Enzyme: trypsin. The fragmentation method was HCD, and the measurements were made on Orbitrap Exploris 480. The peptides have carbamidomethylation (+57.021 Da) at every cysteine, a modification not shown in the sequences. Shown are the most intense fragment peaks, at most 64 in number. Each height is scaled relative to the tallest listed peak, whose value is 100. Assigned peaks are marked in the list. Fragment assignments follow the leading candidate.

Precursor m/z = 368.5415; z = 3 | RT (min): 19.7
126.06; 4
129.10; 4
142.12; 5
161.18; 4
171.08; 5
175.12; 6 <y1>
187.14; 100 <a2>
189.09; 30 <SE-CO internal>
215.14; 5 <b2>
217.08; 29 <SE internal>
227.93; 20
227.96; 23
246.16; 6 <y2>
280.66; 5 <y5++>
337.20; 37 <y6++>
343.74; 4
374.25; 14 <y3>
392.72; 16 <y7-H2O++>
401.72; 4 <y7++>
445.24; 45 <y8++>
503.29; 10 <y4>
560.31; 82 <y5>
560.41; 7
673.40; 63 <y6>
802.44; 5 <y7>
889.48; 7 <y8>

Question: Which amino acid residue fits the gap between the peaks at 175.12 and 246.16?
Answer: Subtraction gives 71.04, which matches the residue mass of alanine (A) (71.04).

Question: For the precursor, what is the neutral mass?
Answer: 1102.603 Da, the result of (m/z minus 1.00728) times 3.

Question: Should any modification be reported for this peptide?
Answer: Modifications to report: none.

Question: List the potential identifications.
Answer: TISELGEKAR, 99%